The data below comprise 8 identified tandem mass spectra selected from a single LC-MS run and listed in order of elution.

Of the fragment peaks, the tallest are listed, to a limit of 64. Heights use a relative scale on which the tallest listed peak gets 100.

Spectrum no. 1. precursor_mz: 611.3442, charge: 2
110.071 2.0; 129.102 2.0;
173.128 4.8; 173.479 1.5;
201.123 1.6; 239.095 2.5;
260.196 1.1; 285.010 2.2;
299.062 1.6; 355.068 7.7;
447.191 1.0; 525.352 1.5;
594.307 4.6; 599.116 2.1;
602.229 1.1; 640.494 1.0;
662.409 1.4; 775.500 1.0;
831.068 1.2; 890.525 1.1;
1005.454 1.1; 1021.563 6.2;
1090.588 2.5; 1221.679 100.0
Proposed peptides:
1. SLMDIHHKKL (0.99)
Mods: none
Precursor error: +3.2 ppm
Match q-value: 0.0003
Labelled peaks:
| m/z | ion |
|---|---|
| 260.196 | y2 |
| 525.352 | y4 |
| 662.409 | y5 |
| 775.500 | y6 |
| 890.525 | y7 |
| 1021.563 | y8 |
| 201.123 | b2 |
| 447.191 | b4 |
| 1090.588 | b9 |
| 173.128 | a2 |
| 1221.679 | precursor |
| 110.071 | imm H |

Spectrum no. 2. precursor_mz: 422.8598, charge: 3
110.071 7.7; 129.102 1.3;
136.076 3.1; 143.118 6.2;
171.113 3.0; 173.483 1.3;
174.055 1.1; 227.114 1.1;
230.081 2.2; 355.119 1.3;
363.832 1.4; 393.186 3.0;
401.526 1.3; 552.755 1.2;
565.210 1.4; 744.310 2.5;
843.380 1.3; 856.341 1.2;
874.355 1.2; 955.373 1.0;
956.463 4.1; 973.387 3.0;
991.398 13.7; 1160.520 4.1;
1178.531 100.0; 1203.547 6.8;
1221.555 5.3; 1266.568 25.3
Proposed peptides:
1. YM[Oxidation]IVDEGHRM (0.90)
Mods: oxidation on M2
Precursor error: +3.4 ppm
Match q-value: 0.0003
Labelled peaks:
| m/z | ion |
|---|---|
| 744.310 | y6 |
| 843.380 | y7 |
| 956.463 | y8 |
| 401.526 | precursor-CH4SO^3+ |
| 1266.568 | precursor |
| 110.071 | imm H |
| 136.076 | imm Y |

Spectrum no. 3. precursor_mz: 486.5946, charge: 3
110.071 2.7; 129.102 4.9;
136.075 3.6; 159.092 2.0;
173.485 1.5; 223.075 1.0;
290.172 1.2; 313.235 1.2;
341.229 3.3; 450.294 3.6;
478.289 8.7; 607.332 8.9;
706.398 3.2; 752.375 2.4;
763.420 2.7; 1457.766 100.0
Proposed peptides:
1. RLAHEVGWKYQA (0.90)
Mods: none
Precursor error: +3.0 ppm
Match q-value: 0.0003
Labelled peaks:
| m/z | ion |
|---|---|
| 752.375 | y6 |
| 341.229 | b3 |
| 478.289 | b4 |
| 607.332 | b5 |
| 706.398 | b6 |
| 763.420 | b7 |
| 313.235 | a3 |
| 450.294 | a4 |
| 1457.766 | precursor |
| 110.071 | imm H |
| 136.075 | imm Y |
| 159.092 | imm W |

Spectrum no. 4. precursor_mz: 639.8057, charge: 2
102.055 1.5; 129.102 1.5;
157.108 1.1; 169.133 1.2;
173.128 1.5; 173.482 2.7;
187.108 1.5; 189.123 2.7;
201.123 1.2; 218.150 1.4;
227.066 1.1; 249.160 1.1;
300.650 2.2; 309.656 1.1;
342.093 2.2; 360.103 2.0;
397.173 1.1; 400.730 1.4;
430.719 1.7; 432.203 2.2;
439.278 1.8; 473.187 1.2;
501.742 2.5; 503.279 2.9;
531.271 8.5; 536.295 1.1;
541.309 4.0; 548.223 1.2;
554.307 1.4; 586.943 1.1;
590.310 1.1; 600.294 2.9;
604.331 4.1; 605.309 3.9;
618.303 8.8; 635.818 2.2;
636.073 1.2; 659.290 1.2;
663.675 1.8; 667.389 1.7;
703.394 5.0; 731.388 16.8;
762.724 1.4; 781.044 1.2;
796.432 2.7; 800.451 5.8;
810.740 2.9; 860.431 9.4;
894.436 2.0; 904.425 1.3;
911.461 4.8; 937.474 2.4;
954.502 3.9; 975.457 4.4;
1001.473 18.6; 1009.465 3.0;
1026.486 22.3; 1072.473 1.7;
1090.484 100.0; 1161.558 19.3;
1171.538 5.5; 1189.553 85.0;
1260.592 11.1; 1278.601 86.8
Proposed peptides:
1. RQM[Oxidation]VSLEDDVA (0.99)
Mods: oxidation on M3
Precursor error: +3.7 ppm
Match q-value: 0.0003
Labelled peaks:
| m/z | ion |
|---|---|
| 189.123 | y2 |
| 548.223 | y5 |
| 432.203 | b3 |
| 531.271 | b4 |
| 618.303 | b5 |
| 309.656 | b5^2+ |
| 731.388 | b6 |
| 860.431 | b7 |
| 430.719 | b7^2+ |
| 975.457 | b8 |
| 1090.484 | b9 |
| 1189.553 | b10 |
| 554.307 | b5-CH4SO |
| 600.294 | b5-H2O |
| 300.650 | b5-H2O^2+ |
| 667.389 | b6-CH4SO |
| 796.432 | b7-CH4SO |
| 911.461 | b8-CH4SO |
| 1026.486 | b9-CH4SO |
| 1072.473 | b9-H2O |
| 1171.538 | b10-H2O |
| 503.279 | a4 |
| 590.310 | a5 |
| 703.394 | a6 |
| 1161.558 | a10 |
| 1278.601 | precursor |
| 173.128 | int. SL-CO |
| 187.108 | int. VS |
| 201.123 | int. SL |
| 342.093 | int. EDD-H2O |
| 360.103 | int. EDD |
| 473.187 | int. LEDD |
| 102.055 | imm E |

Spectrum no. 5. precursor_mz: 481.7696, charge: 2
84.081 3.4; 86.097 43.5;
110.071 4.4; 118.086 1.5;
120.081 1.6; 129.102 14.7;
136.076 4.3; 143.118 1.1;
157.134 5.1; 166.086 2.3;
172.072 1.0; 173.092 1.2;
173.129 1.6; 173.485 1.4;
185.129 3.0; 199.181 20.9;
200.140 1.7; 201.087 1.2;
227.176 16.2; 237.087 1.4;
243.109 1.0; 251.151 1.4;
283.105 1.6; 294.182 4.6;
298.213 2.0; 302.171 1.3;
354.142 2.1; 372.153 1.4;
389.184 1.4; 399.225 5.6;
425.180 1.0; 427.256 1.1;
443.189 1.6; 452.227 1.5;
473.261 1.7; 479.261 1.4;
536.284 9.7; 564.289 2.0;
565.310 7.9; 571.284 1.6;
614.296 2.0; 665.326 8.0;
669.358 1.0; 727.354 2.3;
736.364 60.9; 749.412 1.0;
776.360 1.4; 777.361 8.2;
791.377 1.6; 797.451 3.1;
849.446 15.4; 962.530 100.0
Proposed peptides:
1. ILAEGGGAKF (0.99)
Mods: none
Precursor error: +1.4 ppm
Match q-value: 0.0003
Labelled peaks:
| m/z | ion |
|---|---|
| 166.086 | y1 |
| 294.182 | y2 |
| 479.261 | y5 |
| 536.284 | y6 |
| 665.326 | y7 |
| 736.364 | y8 |
| 849.446 | y9 |
| 227.176 | b2 |
| 298.213 | b3 |
| 427.256 | b4 |
| 669.358 | b8 |
| 797.451 | b9 |
| 399.225 | b9^2+ |
| 199.181 | a2 |
| 473.261 | precursor-NH3^2+ |
| 962.530 | precursor |
| 157.134 | int. LA-CO |
| 172.072 | int. GGG |
| 173.092 | int. AE-CO |
| 185.129 | int. LA |
| 200.140 | int. AK |
| 201.087 | int. AE |
| 243.109 | int. GGGA |
| 84.081 | imm K-NH3 |
| 86.097 | imm L/I |
| 120.081 | imm F |

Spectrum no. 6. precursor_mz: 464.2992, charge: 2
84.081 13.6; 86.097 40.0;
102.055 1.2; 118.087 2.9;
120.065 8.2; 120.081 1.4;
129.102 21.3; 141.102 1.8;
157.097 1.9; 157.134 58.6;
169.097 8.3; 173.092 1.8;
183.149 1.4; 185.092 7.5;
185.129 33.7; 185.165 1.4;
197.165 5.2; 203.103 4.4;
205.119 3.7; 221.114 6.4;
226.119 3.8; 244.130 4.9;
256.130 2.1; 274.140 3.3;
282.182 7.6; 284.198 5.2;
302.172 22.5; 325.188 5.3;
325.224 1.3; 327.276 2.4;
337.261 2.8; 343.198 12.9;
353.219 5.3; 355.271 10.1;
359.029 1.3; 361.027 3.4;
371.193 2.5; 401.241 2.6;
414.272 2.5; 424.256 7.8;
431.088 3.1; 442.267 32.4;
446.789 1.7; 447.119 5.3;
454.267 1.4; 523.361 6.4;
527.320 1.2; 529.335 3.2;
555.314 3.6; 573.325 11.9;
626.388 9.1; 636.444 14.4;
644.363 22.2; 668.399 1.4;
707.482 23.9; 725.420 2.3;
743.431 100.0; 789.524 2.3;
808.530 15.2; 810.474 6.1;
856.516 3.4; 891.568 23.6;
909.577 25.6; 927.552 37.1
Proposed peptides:
1. KIIPAIATT (0.99)
Mods: none
Precursor error: +4.1 ppm
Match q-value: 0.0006
Labelled peaks:
| m/z | ion |
|---|---|
| 120.065 | y1 |
| 221.114 | y2 |
| 573.325 | y6 |
| 355.271 | b3 |
| 523.361 | b5 |
| 636.444 | b6 |
| 707.482 | b7 |
| 808.530 | b8 |
| 102.055 | y1-H2O |
| 203.103 | y2-H2O |
| 274.140 | y3-H2O |
| 555.314 | y6-H2O |
| 668.399 | y7-H2O |
| 337.261 | b3-H2O |
| 327.276 | a3 |
| 282.182 | int. IPA |
| 353.219 | int. PAIA |
| 454.267 | int. PAIAT |
| 84.081 | imm K-NH3 |
| 86.097 | imm L/I |
Likely also present: AIVDKVPSV/2 at m/z 464.28, with y1 118.087, b2 185.129, y2 205.119, b3 284.198, y3 302.172, y4 401.241, b5 527.320, y5 529.335, b6 626.388, y6 644.363, y7 743.431, b8 810.474, y8 856.516

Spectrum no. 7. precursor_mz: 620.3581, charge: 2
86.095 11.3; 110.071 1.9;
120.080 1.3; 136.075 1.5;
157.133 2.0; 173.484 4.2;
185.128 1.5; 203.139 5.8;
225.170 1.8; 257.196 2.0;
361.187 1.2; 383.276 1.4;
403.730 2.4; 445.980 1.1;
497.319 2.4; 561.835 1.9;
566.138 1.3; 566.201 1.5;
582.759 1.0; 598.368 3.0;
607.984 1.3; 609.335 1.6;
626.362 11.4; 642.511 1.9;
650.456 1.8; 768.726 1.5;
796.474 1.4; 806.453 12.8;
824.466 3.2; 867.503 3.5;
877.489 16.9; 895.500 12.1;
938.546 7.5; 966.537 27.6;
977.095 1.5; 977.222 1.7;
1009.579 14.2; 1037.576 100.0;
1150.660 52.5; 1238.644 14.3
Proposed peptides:
1. RIINEPTAAAIA (0.99)
Mods: none
Precursor error: +2.7 ppm
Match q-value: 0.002
Labelled peaks:
| m/z | ion |
|---|---|
| 203.139 | y2 |
| 383.276 | b3 |
| 497.319 | b4 |
| 626.362 | b5 |
| 824.466 | b7 |
| 895.500 | b8 |
| 966.537 | b9 |
| 1037.576 | b10 |
| 1150.660 | b11 |
| 185.128 | y2-H2O |
| 609.335 | b5-NH3 |
| 806.453 | b7-H2O |
| 403.730 | b7-H2O^2+ |
| 877.489 | b8-H2O |
| 598.368 | a5 |
| 867.503 | a8 |
| 938.546 | a9 |
| 1009.579 | a10 |
| 86.095 | imm L/I |

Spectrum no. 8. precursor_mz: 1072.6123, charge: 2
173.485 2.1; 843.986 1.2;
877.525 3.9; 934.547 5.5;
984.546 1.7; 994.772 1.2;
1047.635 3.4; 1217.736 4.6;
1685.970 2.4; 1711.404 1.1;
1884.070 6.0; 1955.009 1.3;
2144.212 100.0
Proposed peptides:
1. FLPTPEELGLLGPPRPQVLA (0.90)
Mods: none
Precursor error: +2.8 ppm
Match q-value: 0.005
Labelled peaks:
| m/z | ion |
|---|---|
| 877.525 | y8 |
| 934.547 | y9 |
| 1047.635 | y10 |
| 1217.736 | y12 |
| 1685.970 | y16 |
| 1884.070 | y18 |
| 2144.212 | precursor |

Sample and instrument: Source organism: Homo sapiens. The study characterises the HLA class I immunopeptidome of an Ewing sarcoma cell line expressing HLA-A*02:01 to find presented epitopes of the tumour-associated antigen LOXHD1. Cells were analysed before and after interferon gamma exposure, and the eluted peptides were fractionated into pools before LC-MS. No enzymatic digestion preceded the measurement of these peptides. For these measurements the instrument was Orbitrap Fusion.